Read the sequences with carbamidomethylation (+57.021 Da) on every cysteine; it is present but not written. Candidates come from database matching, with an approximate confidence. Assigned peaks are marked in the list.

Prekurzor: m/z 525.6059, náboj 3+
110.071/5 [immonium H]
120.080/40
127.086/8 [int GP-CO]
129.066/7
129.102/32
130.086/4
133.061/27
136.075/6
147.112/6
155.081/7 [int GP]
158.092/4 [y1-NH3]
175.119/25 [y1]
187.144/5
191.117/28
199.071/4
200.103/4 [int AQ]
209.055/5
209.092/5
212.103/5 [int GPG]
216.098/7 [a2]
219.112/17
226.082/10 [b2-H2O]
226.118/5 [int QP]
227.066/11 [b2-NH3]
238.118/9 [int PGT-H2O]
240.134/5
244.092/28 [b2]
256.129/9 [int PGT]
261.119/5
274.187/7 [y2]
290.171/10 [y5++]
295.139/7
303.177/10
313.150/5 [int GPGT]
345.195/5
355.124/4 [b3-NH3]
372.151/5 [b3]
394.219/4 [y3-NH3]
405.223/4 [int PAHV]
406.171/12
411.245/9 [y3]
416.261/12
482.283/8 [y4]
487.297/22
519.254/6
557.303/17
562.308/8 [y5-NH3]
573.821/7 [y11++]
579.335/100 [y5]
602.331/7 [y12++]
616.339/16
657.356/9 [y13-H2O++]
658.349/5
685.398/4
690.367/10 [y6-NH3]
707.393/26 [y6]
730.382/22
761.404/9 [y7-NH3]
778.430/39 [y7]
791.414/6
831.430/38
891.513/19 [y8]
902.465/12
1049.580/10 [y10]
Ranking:
- DQQGPGTLAQPAHVR (confident)
Modified residues: none
Formula: C66H107N23O22
Monoisotopic mass: 1573.7961 Da
Intensity explained: 53%
Bonds covered: 12 of 14
Protein: Migration and invasion-inhibitory protein (MIIP, Q5JXC2)
Position in protein: 268-282
Organism: Homo sapiens
Neutral mass: 1573.796 Da
Residues whose order the peaks leave open: D1-Q2, G6-T7

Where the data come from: Species sampled: Homo sapiens. Experimental condition: clinical group: histologically normal; time: adult; material: CD8+ T cells; extract: basic reversed-phase peptide fractionation; method: basic reversed-phase fractionation, LTQ Orbitrap Elite; fraction: 22. The protein sample was treated with trypsin for digestion. Acquired with HCD fragmentation.